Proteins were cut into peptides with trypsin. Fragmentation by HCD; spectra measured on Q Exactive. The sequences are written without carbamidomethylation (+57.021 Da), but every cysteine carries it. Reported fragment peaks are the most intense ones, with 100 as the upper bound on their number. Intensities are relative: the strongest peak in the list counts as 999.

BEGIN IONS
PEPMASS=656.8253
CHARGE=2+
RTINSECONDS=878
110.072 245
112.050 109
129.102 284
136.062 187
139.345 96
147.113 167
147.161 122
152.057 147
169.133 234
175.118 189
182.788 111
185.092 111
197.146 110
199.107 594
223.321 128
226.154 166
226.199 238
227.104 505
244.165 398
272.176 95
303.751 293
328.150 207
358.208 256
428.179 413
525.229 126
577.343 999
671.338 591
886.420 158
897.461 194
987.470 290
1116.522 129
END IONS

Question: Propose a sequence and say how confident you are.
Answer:
1. VPETTNPSENPK	secure

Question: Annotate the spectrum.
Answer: {"y1-H2O": 129.102, "y1": 147.113, "a2": 169.133, "y2-H2O": 226.154, "y2": 244.165, "internal PET": 328.150, "y3": 358.208, "internal NPSE": 428.179, "internal PSENP": 525.229, "y6": 671.338, "y8": 886.420, "y9": 987.470, "y10": 1116.522}

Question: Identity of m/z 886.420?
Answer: The m/z 886.420 peak is y8, meaning the last 8 residues (TNPSENPK), charge 1+.

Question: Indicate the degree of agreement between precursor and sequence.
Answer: That is an error of +4.1 ppm, since the calculated m/z is 656.8226.